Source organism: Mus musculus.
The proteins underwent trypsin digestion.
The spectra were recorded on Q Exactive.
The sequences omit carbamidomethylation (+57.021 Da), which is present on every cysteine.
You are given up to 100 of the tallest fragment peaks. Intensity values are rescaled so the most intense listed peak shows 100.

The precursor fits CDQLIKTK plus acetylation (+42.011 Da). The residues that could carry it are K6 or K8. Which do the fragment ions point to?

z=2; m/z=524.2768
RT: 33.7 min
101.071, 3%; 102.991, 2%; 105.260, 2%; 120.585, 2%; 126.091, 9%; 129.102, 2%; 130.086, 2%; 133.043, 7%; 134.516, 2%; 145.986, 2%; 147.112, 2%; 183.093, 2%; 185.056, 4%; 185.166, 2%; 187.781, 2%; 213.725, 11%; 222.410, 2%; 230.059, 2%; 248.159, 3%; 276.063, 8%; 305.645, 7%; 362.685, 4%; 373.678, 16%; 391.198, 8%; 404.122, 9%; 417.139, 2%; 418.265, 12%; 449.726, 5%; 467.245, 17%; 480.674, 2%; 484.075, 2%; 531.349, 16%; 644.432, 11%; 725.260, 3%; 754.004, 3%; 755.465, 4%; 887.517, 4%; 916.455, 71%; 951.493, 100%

Looking at y1 at 147.112 and y2 at 248.159, the match is with K6, not with K8. CDQLIK(ac)TK, modified at K6.

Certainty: confident
Fragment matches:
mz,ion
531.349,y4
418.265,y3
644.432,y5
404.122,b3
126.091,immonium K(ac)-NH3
276.063,b2
133.043,a1
755.465,y6-NH3
887.517,y7
248.159,y2
101.071,immonium Q
129.102,y1-H2O
147.112,y1
130.086,y1-NH3